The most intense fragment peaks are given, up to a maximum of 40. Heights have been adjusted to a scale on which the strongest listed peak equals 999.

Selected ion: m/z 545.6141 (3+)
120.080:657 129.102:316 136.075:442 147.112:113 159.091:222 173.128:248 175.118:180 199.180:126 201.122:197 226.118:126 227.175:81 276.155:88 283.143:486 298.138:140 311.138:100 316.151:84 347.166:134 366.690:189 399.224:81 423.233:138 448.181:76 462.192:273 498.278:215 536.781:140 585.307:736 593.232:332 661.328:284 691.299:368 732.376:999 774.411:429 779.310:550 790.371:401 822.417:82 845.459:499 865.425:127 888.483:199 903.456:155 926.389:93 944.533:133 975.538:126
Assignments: Imm-F 120.080, y1 175.118, b2-H2O 226.118, y6 2+ 366.690, y7 2+ 423.233, y4 498.278, y5 585.307, b7 691.299, y6 732.376, b8 790.371, y7 845.459, b9 903.456, y8 944.533
Sequence: DKDGFGAVLFSSHVR (very likely, 90%)
Mods: none
Monoisotopic mass: 1633.8213 Da
Bond coverage: 6 of 14
From protein: Unconventional myosin-Ig (MYO1G, B0I1T2)
Position in protein: 862-876
Species: Homo sapiens
Measured neutral mass: 1633.820 Da
Cleavage: one end was not made by the enzyme

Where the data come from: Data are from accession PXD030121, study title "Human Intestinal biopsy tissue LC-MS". The sample was sourced from Homo sapiens. Biopsy ground in liquid nitrogen, TCA/acetone precipitation, urea solubilisation, reduction/alkylation, trypsin digestion; EASY-nLC 1200 nanoflow LC, Orbitrap Exploris 480, label-free. Conditions of this sample: material: colon biopsy tissue; clinical group: severe ulcerative colitis; treatment: none (no infliximab history). enzyme=trypsin. The peptide ions were fragmented by HCD; the mass spectrometer was Orbitrap Exploris 480.